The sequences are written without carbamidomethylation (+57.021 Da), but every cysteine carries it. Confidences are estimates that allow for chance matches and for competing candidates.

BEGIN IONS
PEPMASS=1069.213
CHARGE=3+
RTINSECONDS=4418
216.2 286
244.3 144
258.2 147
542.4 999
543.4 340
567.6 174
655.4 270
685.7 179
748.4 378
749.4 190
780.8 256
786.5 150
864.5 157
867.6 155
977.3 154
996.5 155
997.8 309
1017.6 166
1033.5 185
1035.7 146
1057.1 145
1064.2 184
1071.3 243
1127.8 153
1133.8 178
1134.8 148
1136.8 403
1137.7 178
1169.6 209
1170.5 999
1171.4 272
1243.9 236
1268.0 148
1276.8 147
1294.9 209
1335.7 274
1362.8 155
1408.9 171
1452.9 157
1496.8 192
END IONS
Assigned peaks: 542.4 (y5); 655.4 (y6 +L); 867.6 (y8 +VL); 1133.8 (y10 +HE); 567.6 (y10²⁺); 1169.6 (y22²⁺); 1408.9 (y26²⁺); 997.8 (y28³⁺ +SS); 216.2 (b2 +SQ); 1170.5 (b22²⁺); 780.8 (b22³⁺); 258.2 (y2-NH3); 786.5 (b15-H2O²⁺); 543.4 (y5 isotope); 1134.8 (y10 isotope)
Proposed sequence: SQSSN[+0.9840]DTFPTAMHIAAAIEVHEVLLPGLQK 35%
Measured neutral mass: 3204.617 Da

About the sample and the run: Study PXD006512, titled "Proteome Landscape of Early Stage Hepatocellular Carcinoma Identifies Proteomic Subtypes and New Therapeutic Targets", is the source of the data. In terms of species, the sample is from Homo sapiens. The digesting enzyme was trypsin. Mass spectrometer Orbitrap Fusion, fragmentation HCD. Low-resolution MS/MS; allow 0.5 m/z on fragment masses.